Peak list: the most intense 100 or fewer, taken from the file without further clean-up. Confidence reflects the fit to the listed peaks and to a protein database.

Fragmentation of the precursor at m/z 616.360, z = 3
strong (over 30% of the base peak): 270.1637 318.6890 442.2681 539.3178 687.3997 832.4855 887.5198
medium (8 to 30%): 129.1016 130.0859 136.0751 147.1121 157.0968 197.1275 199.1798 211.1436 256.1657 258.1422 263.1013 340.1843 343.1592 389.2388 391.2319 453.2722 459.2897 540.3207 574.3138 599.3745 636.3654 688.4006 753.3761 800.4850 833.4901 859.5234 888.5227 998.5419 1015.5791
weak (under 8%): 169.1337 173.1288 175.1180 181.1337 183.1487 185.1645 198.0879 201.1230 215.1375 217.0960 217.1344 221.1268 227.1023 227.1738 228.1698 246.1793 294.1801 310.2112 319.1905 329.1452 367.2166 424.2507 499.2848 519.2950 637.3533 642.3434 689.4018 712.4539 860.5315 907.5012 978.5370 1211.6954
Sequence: KAELPPPVQSIIDNVVK
P(correct): 99%
Modifications: none; Matched intensity: 78%; Bond coverage: 13 of 16
Annotated peaks: 129.1016: y1-H2O, 130.0859: y1-NH3, 147.1121: y1, 169.1337: int PV-CO, 173.1288: y3^2, 183.1487: int LP-CO, 197.1275: int PV, 199.1798: int II-CO, 201.1230: int SI, 211.1436: int LP, 227.1738: int II, 228.1698: y2-H2O, 246.1793: y2, 270.1637: b5^2, 294.1801: int PPV, 318.6890: b6^2, 319.1905: b6^2 M+1, 329.1452: int DNV, 340.1843: int ELP, 343.1592: int IDN, 367.2166: b7^2, 391.2319: int PPPV, 424.2507: b4-H2O, 442.2681: b4, 459.2897: y4, 499.2848: y9-H2O^2, 539.3178: b5, 540.3207: b5 M+1, 574.3138: y5, 636.3654: b6, 687.3997: y6, 688.4006: y6 M+1, 689.4018: y6 M+2, 800.4850: y7, 832.4855: b8, 833.4901: b8 M+1, 887.5198: y8, 888.5227: y8 M+1, 998.5419: y9-NH3, 1015.5791: y9, 1211.6954: y11

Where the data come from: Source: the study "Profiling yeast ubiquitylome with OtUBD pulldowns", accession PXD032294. Taxon: Saccharomyces cerevisiae. Experimental condition: material: whole cell lysate, affinity pulldown eluate; medium: YPD; time: mid-exponential phase. The protease used was trypsin. Data acquired on Q Exactive.